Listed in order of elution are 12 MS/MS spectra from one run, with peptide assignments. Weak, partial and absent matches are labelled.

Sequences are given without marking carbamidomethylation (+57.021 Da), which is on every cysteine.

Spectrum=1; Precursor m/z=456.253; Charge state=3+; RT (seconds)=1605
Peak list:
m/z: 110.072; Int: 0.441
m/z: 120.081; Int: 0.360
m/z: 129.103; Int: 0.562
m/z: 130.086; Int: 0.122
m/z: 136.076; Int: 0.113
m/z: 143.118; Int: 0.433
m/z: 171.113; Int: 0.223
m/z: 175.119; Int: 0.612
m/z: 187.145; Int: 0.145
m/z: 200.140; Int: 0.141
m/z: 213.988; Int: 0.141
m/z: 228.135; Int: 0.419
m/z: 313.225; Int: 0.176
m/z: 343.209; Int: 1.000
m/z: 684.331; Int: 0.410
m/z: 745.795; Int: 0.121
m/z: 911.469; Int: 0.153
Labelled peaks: y1 at 175.12, y3 at 343.21, b2 at 171.11, b3 at 228.14, y8-H2O at 911.47, a2 at 143.12, a3 at 200.14, PVDRTD internal at 684.33
Best match: LGGIPVDRTDPAR
How sure: highly likely
Calculated mass: 1365.7365 Da

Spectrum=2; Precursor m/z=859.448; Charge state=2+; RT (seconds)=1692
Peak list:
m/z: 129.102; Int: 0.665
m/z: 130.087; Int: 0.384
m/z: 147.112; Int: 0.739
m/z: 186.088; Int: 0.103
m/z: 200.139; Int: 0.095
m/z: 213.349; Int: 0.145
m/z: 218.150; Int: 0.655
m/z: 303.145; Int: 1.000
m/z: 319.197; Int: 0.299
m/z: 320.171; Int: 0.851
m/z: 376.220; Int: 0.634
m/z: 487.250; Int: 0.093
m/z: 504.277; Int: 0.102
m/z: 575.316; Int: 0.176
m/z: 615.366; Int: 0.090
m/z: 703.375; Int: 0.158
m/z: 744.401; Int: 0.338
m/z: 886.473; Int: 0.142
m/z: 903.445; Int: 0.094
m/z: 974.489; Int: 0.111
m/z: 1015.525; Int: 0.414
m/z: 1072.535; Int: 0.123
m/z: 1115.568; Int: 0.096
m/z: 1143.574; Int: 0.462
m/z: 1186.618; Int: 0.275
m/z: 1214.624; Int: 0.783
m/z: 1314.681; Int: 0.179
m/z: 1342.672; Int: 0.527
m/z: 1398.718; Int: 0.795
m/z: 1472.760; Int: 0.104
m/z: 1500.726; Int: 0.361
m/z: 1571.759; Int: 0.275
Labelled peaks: y1 at 147.11, y2 at 218.15, y3 at 319.20, y4 at 376.22, y5 at 504.28, y6 at 575.32, y8 at 703.38, y10 at 903.45, y11 at 974.49, y15 at 1398.72, b2 at 320.17, b5 at 615.37, b6 at 744.40, b8 at 886.47, b9 at 1015.53, b10 at 1072.54, b11 at 1143.57, b12 at 1214.62, b13 at 1342.67, b15 at 1500.73, b16 at 1571.76, y1-H2O at 129.10, y1-NH3 at 130.09, y2-H2O at 200.14, y5-NH3 at 487.25, b2-NH3 at 303.15, a12 at 1186.62, a13 at 1314.68, QG internal at 186.09
Best match: YRPVVEAAEGAAQGTAK
How sure: almost certain
Calculated mass: 1716.8795 Da

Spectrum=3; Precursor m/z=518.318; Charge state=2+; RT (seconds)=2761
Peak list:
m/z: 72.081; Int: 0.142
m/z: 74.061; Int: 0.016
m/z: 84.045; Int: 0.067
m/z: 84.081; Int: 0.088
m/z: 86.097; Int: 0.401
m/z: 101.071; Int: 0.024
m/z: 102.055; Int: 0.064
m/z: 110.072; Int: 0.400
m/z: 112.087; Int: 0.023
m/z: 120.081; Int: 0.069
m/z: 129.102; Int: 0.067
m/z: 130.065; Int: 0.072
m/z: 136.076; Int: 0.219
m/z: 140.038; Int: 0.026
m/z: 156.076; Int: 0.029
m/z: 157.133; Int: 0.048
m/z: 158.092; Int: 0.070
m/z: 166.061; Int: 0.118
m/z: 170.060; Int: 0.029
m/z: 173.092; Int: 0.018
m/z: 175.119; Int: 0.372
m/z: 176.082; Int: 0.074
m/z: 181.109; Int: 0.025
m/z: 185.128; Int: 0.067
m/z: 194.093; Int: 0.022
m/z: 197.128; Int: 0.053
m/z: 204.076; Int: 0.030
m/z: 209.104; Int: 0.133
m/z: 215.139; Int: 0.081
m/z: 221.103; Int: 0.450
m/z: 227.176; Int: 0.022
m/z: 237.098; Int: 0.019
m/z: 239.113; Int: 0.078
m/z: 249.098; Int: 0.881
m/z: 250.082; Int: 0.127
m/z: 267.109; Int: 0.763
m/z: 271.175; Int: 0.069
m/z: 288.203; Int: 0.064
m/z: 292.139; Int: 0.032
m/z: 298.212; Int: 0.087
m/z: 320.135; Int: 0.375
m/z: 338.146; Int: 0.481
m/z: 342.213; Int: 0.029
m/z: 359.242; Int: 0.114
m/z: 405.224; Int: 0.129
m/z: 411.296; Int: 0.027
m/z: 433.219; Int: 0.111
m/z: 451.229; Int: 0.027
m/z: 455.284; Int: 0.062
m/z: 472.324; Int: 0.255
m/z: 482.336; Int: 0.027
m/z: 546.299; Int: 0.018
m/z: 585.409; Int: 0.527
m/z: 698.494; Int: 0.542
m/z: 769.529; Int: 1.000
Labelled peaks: y1 at 175.12, y2 at 288.20, y3 at 359.24, y4 at 472.32, y5 at 585.41, y6 at 698.49, y7 at 769.53, b2 at 267.11, b3 at 338.15, b4 at 451.23, y1-NH3 at 158.09, y2-NH3 at 271.18, y3-NH3 at 342.21, b2-H2O at 249.10, b3-H2O at 320.14, b4-H2O at 433.22, b5-H2O at 546.30, a1 at 102.06, a2 at 239.11, AI-CO internal at 157.13, HA-CO internal at 181.11, AI internal at 185.13, HA internal at 209.10, II internal at 227.18, AII internal at 298.21, AIIL internal at 411.30, E-H2O immonium at 84.05, L/I immonium at 86.10, H immonium at 110.07, R-NH3 immonium at 112.09
Best match: EHAIILALR
How sure: almost certain
Calculated mass: 1034.6237 Da

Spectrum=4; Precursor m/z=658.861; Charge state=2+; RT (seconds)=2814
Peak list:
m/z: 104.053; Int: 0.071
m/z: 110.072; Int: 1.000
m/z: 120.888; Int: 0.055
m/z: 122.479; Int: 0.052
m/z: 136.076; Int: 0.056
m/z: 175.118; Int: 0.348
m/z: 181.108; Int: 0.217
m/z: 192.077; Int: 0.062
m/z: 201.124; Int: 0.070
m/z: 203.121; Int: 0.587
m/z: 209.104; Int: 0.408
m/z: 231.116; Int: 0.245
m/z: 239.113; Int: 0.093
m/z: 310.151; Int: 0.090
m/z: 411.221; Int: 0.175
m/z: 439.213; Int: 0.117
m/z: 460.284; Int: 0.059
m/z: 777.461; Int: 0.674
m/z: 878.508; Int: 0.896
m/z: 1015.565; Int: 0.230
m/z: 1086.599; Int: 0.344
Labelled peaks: y1 at 175.12, y4 at 460.28, y7 at 777.46, y8 at 878.51, y9 at 1015.57, y10 at 1086.60, b2 at 231.12, b4 at 439.21, a2 at 203.12, AH-CO internal at 181.11, AH internal at 209.10, HT internal at 239.11, AHT internal at 310.15, M immonium at 104.05, H immonium at 110.07
Best match: MVAHTGFLLTAR
How sure: highly likely
Could also be: MVAHTGFLITAR - less likely
These differ only by I and L, which have the same mass.
Calculated mass: 1315.7071 Da

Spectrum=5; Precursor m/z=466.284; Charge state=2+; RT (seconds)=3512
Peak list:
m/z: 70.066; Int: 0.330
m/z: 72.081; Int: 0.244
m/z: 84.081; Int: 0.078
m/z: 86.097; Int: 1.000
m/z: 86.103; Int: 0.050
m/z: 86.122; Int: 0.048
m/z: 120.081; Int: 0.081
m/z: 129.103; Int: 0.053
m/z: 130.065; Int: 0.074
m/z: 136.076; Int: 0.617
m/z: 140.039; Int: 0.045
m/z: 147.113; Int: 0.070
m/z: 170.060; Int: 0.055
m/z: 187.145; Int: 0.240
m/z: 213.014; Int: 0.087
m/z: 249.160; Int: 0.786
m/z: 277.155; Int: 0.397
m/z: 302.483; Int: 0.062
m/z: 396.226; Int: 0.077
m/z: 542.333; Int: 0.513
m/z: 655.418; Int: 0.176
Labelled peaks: y1 at 147.11, y5 at 542.33, y6 at 655.42, b2 at 277.16, y1-H2O at 129.10, a2 at 249.16, PGLQ internal at 396.23, P immonium at 70.07, K-NH3 immonium at 84.08, L/I immonium at 86.10, Y immonium at 136.08
Best match: LYLPGLQK
How sure: highly likely
Calculated mass: 930.5539 Da | Source protein: Oxidoreductase (NS220_07995, A0A147EYB7)

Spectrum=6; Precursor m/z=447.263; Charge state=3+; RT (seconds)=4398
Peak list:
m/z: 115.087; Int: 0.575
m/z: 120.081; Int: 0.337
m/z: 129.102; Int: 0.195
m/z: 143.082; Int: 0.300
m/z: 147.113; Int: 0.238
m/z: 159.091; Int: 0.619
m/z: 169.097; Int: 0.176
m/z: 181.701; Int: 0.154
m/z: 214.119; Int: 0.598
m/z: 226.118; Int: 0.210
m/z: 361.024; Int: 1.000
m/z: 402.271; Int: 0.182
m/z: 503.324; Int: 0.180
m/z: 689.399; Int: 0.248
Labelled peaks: y1 at 147.11, y4 at 402.27, y5 at 503.32, y6 at 689.40, b2 at 143.08, b3 at 214.12, y1-H2O at 129.10, a2 at 115.09, PGA internal at 226.12, W immonium at 159.09
Best match: AAAVPGALWTGVVK
How sure: about even
Could also be: AAAVPGAIWTGVVK - about even
These differ only by I and L, which have the same mass.

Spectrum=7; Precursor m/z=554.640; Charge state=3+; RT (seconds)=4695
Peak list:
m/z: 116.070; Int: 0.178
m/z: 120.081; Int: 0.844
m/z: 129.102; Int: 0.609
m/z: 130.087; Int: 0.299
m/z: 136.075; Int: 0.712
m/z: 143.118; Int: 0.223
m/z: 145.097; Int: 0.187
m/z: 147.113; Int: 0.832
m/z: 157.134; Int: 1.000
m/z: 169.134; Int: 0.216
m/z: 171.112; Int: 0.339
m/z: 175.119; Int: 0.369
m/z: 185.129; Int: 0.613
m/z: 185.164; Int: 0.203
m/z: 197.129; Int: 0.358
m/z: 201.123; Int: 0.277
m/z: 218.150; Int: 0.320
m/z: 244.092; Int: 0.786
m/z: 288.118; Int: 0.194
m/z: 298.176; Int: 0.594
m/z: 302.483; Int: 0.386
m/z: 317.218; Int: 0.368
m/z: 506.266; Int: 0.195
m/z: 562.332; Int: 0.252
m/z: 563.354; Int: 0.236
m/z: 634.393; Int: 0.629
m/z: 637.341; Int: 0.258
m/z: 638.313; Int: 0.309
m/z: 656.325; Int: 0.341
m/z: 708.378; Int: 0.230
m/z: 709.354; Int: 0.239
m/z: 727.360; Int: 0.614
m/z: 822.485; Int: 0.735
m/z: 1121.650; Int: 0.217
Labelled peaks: y1 at 147.11, y2 at 218.15, y3 at 317.22, y5 at 563.35, y6 at 634.39, b3 at 298.18, b7 at 656.33, b8 at 727.36, y1-H2O at 129.10, y1-NH3 at 130.09, y2-NH3 at 201.12, b7-H2O at 638.31, b8-H2O at 709.35, a2 at 171.11, AL-CO internal at 157.13, PV-CO internal at 169.13, AL internal at 185.13, PV internal at 197.13, TAD internal at 288.12, F immonium at 120.08
Best match: TPVTADAALSTAFVVAK
How sure: almost certain
Calculated mass: 1660.9036 Da

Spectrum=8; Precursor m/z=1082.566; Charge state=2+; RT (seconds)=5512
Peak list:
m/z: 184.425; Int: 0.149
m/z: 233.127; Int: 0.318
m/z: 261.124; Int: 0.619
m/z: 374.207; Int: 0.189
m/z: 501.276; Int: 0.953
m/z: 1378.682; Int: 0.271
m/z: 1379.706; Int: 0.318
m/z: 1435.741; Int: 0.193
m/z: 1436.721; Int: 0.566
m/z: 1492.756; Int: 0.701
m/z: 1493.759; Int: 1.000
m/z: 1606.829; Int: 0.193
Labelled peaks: y4 at 501.28, y13 at 1435.74, y14 at 1492.76, b14 at 1436.72, PY-CO internal at 233.13, PY internal at 261.12, PYI internal at 374.21, y14 isotope at 1493.76
Best match: LGQPYIGGPTAFSFNIPTQR
How sure: about even

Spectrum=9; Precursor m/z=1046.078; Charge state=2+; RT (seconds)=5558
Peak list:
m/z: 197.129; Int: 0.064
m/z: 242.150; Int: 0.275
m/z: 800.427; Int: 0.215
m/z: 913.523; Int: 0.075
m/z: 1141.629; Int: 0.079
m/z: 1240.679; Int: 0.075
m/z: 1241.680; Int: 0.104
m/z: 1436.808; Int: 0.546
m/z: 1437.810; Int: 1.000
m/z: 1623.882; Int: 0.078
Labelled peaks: y7 at 800.43, y8 at 913.52, y10 at 1141.63, y11 at 1240.68, y13 at 1436.81, b3 at 242.15, PV internal at 197.13, y11 isotope at 1241.68
Best match: GALLNGEPVVVELPIANTER
How sure: highly likely
Calculated mass: 2090.1372 Da

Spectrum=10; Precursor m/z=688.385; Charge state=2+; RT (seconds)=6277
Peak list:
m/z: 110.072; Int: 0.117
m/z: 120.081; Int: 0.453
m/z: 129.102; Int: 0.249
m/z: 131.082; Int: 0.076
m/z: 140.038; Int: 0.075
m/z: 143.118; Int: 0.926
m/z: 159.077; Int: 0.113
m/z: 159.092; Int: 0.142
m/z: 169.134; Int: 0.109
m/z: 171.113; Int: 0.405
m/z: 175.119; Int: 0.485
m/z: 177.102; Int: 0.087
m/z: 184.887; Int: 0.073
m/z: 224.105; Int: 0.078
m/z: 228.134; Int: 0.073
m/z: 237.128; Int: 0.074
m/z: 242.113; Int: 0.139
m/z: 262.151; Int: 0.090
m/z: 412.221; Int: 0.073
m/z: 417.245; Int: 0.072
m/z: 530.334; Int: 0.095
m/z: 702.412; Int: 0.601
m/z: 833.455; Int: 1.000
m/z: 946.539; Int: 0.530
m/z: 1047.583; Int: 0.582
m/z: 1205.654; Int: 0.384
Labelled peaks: y1 at 175.12, y3 at 417.25, y4 at 530.33, y6 at 702.41, y7 at 833.46, y8 at 946.54, y9 at 1047.58, y11 at 1205.65, b2 at 171.11, b3 at 228.13, b5-H2O at 412.22, a2 at 143.12, GT-CO internal at 131.08, GT internal at 159.08
Best match: GIGTTLMTALLER
How sure: almost certain
Calculated mass: 1374.7541 Da | Source protein: N-acetyltransferase (MLI01_02470, A0A4Y4B3T7)

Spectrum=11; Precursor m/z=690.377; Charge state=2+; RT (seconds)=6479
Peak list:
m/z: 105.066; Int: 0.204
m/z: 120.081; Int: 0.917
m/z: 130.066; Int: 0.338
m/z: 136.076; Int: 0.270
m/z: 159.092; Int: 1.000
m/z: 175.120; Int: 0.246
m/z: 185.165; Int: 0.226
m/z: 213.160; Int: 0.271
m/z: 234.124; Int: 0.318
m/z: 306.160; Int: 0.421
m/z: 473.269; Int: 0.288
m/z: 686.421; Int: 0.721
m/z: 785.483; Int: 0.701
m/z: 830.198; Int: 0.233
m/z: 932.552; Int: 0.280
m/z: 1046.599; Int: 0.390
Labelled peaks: y1 at 175.12, y6 at 686.42, y7 at 785.48, y8 at 932.55, y9 at 1046.60, a2 at 306.16, VI-CO internal at 185.17, VI internal at 213.16, F immonium at 120.08, W immonium at 159.09
Best match: WFNFVVAEVIR
How sure: almost certain
Calculated mass: 1378.7398 Da

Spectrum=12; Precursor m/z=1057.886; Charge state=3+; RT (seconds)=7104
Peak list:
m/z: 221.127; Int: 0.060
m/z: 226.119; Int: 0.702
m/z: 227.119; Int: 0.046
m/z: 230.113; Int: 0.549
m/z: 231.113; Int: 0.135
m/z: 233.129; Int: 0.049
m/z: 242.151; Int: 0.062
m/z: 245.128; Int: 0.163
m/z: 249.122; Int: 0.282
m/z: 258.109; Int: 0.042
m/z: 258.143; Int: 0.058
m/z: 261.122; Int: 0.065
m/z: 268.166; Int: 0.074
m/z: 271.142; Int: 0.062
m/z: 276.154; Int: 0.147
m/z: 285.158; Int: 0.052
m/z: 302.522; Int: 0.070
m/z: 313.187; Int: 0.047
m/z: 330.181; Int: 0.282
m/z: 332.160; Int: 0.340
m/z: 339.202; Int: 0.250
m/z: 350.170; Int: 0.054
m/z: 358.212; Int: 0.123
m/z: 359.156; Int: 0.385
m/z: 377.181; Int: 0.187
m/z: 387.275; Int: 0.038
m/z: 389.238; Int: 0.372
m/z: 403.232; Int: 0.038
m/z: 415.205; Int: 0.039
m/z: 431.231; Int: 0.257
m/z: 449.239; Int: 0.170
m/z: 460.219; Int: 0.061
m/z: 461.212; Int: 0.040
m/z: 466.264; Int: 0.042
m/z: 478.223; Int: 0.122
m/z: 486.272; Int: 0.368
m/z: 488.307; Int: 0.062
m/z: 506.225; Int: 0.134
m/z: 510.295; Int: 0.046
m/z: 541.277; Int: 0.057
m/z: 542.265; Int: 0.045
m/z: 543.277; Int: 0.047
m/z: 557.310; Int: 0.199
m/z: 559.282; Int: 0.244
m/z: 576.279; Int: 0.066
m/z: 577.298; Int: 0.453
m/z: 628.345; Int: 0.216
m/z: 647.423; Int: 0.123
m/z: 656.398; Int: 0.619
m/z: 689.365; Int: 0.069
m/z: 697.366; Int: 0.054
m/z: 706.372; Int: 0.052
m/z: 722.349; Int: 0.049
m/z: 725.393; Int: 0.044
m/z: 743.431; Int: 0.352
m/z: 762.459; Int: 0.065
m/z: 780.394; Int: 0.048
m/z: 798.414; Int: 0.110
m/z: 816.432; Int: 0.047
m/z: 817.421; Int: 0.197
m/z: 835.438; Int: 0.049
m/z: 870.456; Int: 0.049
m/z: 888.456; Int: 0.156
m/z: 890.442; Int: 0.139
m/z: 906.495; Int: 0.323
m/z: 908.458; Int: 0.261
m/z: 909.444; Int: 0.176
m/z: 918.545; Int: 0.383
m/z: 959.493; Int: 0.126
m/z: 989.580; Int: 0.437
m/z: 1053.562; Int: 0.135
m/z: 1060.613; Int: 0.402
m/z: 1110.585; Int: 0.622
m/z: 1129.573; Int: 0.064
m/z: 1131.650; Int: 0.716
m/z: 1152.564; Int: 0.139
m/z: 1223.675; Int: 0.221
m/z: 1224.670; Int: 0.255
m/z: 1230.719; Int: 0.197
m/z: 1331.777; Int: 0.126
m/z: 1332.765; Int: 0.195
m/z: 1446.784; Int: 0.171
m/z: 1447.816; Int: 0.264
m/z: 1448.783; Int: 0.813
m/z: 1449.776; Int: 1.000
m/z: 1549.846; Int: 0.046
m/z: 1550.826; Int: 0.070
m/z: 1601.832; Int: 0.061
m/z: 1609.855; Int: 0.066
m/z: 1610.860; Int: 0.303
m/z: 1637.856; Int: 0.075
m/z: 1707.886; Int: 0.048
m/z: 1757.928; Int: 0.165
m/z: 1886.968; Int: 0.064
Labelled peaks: y2 at 276.15, y3 at 389.24, y4 at 488.31, y6 at 656.40, y7 at 743.43, y8 at 906.50, y9 at 1053.56, y10 at 1110.59, y11 at 1223.68, y13 at 1448.78, y14 at 1549.85, y16 at 1707.89, b4 at 449.24, b5 at 577.30, b8 at 908.46, b10 at 1152.56, y2-H2O at 258.14, b3-H2O at 330.18, b4-H2O at 431.23, b5-H2O at 559.28, b8-H2O at 890.44, PAV internal at 268.17, QAA internal at 271.14, LQA internal at 313.19, PYA internal at 332.16, PQL internal at 339.20, TFT internal at 350.17, PFL internal at 358.21, FTQ internal at 377.18, QPYA internal at 460.22, PFLQ internal at 486.27, PAVLE internal at 510.30, PFLQA internal at 557.31, PYAPF internal at 576.28, PFLQAA internal at 628.35, PYAPFL internal at 689.37, y11 isotope at 1224.67, y13 isotope at 1449.78
Best match: VTFTQPYAPFLQAASTPQLGFYSPAVLEK
How sure: almost certain
Calculated mass: 3170.6328 Da | Source protein: Peptide ABC transporter substrate-binding protein (MLI01_09800, A0A4Y4B2U1)
Apparently also in the isolation window: TQEFYDTVAAAGVDLFVIR, charge 2, m/z 1058.04; its peaks: b2 at 230.11, b3 at 359.16, b4 at 506.23, y5 at 647.42, y8 at 918.55, y9 at 989.58, y10 at 1060.61, y11 at 1131.65, y12 at 1230.72, y13 at 1331.78, y15 at 1609.86

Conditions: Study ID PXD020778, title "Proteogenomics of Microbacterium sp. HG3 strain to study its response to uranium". The sample originates from Microbacterium sp. Recorded for this sample: strain: HG3. Proteolysis: trypsin. Data were collected on Q Exactive HF.